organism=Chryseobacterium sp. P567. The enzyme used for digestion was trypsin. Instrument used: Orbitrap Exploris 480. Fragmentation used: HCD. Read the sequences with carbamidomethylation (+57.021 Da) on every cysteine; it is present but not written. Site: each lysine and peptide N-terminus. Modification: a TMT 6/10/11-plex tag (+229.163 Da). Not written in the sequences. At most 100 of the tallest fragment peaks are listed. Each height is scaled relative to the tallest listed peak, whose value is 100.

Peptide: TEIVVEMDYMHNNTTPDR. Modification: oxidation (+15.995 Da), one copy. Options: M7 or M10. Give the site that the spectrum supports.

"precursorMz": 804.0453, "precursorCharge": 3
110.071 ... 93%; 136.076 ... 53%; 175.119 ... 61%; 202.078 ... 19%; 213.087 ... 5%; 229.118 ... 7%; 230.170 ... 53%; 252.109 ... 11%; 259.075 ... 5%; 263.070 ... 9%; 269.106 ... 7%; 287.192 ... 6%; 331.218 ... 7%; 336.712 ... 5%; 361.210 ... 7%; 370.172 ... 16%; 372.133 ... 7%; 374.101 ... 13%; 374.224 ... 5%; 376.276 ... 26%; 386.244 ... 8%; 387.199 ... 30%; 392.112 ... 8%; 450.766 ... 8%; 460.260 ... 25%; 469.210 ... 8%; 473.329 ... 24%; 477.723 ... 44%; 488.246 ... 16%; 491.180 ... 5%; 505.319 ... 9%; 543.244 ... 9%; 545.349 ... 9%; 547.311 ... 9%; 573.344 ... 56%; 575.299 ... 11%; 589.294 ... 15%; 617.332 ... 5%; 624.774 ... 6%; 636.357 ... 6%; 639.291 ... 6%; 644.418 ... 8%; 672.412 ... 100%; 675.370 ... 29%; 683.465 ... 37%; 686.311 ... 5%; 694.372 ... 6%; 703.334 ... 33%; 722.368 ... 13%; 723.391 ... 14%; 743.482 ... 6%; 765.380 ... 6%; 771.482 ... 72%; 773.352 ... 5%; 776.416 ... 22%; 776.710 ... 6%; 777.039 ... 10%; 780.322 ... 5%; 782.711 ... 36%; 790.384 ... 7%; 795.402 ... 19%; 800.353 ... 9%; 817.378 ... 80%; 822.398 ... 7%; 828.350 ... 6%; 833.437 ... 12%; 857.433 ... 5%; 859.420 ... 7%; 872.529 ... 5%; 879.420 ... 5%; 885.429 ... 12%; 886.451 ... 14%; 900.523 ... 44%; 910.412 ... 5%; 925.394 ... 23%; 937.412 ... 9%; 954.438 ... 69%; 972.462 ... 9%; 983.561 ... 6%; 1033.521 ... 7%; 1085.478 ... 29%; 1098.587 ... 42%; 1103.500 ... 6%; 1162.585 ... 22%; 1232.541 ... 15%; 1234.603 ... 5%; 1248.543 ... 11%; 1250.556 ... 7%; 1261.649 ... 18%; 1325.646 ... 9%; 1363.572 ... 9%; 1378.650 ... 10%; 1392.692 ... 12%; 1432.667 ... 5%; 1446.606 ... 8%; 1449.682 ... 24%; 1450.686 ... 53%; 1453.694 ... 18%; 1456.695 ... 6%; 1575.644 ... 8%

TEIVVEM[Oxidation]DYMHNNTTPDR, modified at M7. When tested against y9 at 1085.478, b8 at 1162.585 and y10 at 1248.543, the placement at M7 holds and the placement at M10 does not.

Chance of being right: 99%
Assigned peaks: 672.412 = b4, 110.071 = imm(H), 817.378 = y7, 771.482 = b5, 954.438 = y8, 175.119 = y1, 573.344 = b3, 136.076 = imm(Y), 230.170 = cleaved tag, 477.723 = y8^2, 900.523 = b6, 1098.587 = b8-CH4SO, 782.711 = parent-CH4SO^3, 703.334 = y6, 387.199 = y3, 1085.478 = y9, 460.260 = b2, 1162.585 = b8, 1261.649 = b9-CH4SO, 488.246 = y4, 370.172 = y3-NH3, 589.294 = y5, 374.101 = internal EM[Oxidation]D-H2O, 1392.692 = b10-CH4SO, 1248.543 = y10, 252.109 = internal HN, 800.353 = y7-NH3, 937.412 = y8-NH3, 263.070 = internal M[Oxidation]D, 1325.646 = b9, 1363.572 = y11, 543.244 = y9^2, 545.349 = a3, 469.210 = y8-NH3^2, 392.112 = internal EM[Oxidation]D, 1575.644 = y13-CH4SO, 644.418 = a4, 1446.606 = y12-CH4SO, 331.218 = b1, 269.106 = internal MH, 229.118 = internal VE, 743.482 = a5, 624.774 = y10^2, 1456.695 = b10, 983.561 = b7-CH4SO, 491.180 = internal VEM[Oxidation]D, 686.311 = y6-NH3, 872.529 = a6, 213.087 = internal PD